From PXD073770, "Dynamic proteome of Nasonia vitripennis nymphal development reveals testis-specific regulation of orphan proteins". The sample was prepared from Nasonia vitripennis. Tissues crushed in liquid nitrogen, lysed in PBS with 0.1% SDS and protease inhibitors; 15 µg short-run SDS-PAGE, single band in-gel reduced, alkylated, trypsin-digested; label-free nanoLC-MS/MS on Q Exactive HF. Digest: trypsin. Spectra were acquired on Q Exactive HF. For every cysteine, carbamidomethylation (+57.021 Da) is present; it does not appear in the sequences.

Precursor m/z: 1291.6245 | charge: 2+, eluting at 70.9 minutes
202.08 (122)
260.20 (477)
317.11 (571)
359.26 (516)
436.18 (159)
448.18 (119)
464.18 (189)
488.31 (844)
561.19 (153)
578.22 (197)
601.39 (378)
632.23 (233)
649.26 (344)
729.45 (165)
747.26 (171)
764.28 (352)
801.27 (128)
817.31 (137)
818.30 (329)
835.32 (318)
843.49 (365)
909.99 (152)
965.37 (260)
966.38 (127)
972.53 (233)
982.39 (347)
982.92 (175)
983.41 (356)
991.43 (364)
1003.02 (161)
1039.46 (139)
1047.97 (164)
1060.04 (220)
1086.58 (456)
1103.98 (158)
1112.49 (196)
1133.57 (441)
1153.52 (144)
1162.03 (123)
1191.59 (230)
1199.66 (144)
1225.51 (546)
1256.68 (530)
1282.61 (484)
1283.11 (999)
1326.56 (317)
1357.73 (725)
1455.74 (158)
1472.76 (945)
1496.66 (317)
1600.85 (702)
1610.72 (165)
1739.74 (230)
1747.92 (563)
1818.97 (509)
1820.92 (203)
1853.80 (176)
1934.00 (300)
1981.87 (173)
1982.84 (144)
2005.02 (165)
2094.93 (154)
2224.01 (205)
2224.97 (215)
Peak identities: 202.08 [b2], 260.20 [y2], 317.11 [b3], 359.26 [y3], 436.18 [a4], 448.18 [internal DFNA], 464.18 [b4], 488.31 [y4], 561.19 [b5-NH3], 578.22 [b5], 601.39 [y5], 632.23 [b6-NH3], 649.26 [b6], 729.45 [y6], 747.26 [b7-NH3], 764.28 [b7], 817.31 [b8-H2O], 818.30 [b8-NH3], 835.32 [b8], 843.49 [y7], 909.99 [y16^2+], 965.37 [b9-NH3], 972.53 [y8], 982.39 [b9], 982.92 [b18-NH3^2+], 983.41 [b18-NH3^2+ 13C], 991.43 [b18^2+], 1003.02 [y18^2+], 1039.46 [b19-NH3^2+], 1047.97 [b19^2+], 1060.04 [y19^2+], 1086.58 [y9], 1103.98 [b20-NH3^2+], 1112.49 [b20^2+], 1133.57 [y20^2+], 1153.52 [b21-NH3^2+], 1162.03 [b21^2+], 1199.66 [y10], 1225.51 [b11], 1256.68 [y11], 1282.61 [prec-H2O^2+], 1283.11 [prec-NH3^2+], 1326.56 [b12], 1357.73 [y12], 1455.74 [y13-NH3], 1472.76 [y13], 1496.66 [b14], 1600.85 [y14], 1610.72 [b15], 1739.74 [b16], 1747.92 [y15], 1818.97 [y16], 1853.80 [b17], 1934.00 [y17], 1981.87 [b18], 2005.02 [y18], 2094.93 [b19]
Ranking:
  SNDFNADAFKDTGLNENQIEVIK (99%)
Modified residues: none | Chemical formula: C111H172N30O41 | Explained intensity: 94% | Backbone bonds with an ion: 20 of 22 | Order taken from the database: S1-N2, I22-K23